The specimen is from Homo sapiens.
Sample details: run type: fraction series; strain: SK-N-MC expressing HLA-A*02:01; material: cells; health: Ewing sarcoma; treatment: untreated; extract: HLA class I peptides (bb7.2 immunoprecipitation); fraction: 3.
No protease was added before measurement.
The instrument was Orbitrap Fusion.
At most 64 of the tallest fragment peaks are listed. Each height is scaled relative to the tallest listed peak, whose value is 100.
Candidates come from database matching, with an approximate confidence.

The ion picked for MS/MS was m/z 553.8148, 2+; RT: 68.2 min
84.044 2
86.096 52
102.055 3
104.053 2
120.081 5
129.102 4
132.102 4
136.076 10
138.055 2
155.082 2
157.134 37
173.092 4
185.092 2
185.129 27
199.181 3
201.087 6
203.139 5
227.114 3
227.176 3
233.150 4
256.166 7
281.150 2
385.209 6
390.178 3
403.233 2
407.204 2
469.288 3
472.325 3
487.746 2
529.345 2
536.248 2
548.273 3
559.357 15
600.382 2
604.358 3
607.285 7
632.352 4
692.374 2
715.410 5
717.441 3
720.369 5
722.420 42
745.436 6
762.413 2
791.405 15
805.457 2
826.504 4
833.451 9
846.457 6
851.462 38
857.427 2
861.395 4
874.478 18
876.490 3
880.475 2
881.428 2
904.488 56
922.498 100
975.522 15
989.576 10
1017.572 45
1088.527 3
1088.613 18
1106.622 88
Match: ALAEYSRLLA (confidence 0.99)
Modified residues: none
Calculated monoisotopic mass: 1105.6132 Da
Precursor mass error: +1.7 ppm
Explained intensity: 79%
Taxon: Homo sapiens
Neutral mass: 1105.615 Da
Order not fixed by the main ion series: A1-L2
Interpreted peaks:
- y2 +LA, 203.139
- y4 +RL, 472.325
- y5 +S, 559.357
- y6 +Y, 722.420
- y7 +E, 851.462
- y8 +A, 922.498
- b2 +AL, 185.129
- b3 +A, 256.166
- b4 +E, 385.209
- b5 +Y, 548.273
- b7 +SR, 791.405
- b8 +L, 904.488
- b9 +L, 1017.572
- y7-H2O, 833.451
- a2, 157.134
- a8, 876.490
- a9, 989.576
- parent, 1106.622
- internal AE-CO, 173.092
- internal LL-CO, 199.181
- internal AE, 201.087
- internal LL, 227.176
- internal YSR, 407.204
- internal EYSR, 536.248
- immonium E-H2O, 84.044
- immonium L/I, 86.096
- immonium E, 102.055
- immonium Y, 136.076